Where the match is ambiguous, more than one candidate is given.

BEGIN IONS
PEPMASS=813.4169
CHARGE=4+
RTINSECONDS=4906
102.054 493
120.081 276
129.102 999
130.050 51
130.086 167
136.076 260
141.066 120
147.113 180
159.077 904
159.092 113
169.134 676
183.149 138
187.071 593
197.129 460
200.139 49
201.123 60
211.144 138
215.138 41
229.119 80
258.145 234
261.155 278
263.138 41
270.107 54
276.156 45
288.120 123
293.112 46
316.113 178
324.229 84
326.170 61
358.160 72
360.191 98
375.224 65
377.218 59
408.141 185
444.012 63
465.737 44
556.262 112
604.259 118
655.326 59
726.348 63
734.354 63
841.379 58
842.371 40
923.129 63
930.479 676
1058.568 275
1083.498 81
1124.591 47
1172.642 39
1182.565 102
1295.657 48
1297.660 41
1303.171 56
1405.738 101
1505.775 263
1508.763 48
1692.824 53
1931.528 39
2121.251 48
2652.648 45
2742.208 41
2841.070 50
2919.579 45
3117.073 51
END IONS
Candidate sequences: {"TGEPVYEDIAKVWDEISFIKPVETEVEK": "highly likely, 90%"}
Molecular formula: C149H228N32O49; Monoisotopic mass: 3249.6333 Da; Protein: Cytoplasmic filament protein A (cfpA, Q9RR47); Residues: 458-485; Measured neutral mass: 3249.638 Da
Fragment assignments:
y1-H2O 129.10
b2 159.08
y8 930.48
immonium E 102.05
immonium F 120.08
y9 1058.57
immonium Y 136.08
y2-H2O 258.15
internal YED 408.14
y1 147.11
y1-NH3 130.09
b3 288.12
b2-H2O 141.07
internal PVYED 604.26
immonium W 159.09
internal PVETE 556.26
y12 1405.74
internal PVY 360.19
internal EDI 358.16
y3 375.22
y6 734.35
y23+++ 923.13
internal EPV 326.17
internal PVETEV 655.33
b3-H2O 270.11
y2 276.16
y8++ 465.74
Probable co-eluting peptide: GEELFTGVVPILVELDGDVNGHK [z=3] - b2 187.07, b3 316.11, y7 726.35, y8 841.38, y12 1295.66

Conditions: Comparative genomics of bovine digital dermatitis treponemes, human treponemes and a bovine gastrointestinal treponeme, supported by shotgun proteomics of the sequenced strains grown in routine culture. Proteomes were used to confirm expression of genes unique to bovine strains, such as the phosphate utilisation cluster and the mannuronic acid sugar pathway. Recorded for this sample: material: cell pellet. Enzymatic digestion was performed using trypsin. The instrument used was Q Exactive.